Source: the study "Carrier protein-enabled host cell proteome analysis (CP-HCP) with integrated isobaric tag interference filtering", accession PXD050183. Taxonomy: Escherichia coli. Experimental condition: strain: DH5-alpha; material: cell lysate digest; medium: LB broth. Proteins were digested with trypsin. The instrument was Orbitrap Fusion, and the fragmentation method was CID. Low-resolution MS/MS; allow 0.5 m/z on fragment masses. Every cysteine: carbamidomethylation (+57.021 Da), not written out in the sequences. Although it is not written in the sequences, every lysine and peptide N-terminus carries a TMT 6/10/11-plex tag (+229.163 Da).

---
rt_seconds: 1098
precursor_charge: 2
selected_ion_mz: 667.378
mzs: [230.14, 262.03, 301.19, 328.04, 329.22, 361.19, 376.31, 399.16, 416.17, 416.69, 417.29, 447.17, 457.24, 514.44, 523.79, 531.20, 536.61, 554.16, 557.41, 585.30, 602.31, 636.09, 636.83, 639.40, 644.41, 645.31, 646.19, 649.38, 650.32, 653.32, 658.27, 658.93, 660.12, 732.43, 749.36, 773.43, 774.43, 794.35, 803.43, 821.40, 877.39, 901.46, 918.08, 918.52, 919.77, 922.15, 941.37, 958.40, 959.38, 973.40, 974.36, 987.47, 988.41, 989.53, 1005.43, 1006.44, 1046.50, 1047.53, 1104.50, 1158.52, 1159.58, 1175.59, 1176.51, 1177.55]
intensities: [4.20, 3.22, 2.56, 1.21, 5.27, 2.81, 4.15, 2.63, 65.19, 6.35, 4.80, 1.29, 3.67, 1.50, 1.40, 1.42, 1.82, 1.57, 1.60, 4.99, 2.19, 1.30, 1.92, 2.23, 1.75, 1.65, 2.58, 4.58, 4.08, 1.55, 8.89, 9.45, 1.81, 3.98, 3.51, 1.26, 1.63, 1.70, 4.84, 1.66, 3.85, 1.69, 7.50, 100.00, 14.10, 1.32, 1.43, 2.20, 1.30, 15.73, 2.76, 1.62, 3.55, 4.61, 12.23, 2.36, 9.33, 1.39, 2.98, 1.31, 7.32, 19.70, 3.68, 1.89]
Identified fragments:
y4: 416.17
y6: 602.31
y7: 749.36
y8: 877.39
y9: 1005.43
b1: 329.22
b2: 457.24
b4: 732.43
b5: 803.43
b6: 918.52
b7: 989.53
b8: 1046.50
b9: 1159.58
y4-NH3: 399.16
y9-NH3: 988.41
a1: 301.19
precursor-H2O²⁺: 658.27
y9 isotope: 1006.44
b8 isotope: 1047.53
Top hit: VQQFADAGIR
Assignment confidence: 99%
Runners-up: nothing close
Modifications: only the fixed ones; Formula: C56[13C]4H97N16[15N]O17; Theoretical neutral mass: 1332.7353 Da; Explained intensity: 61%; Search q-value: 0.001; Source protein: Translation initiation factor IF-2 (infB, P0A706); Residues: 21-30; Organism: Escherichia coli; Cleavage: one end was not made by the enzyme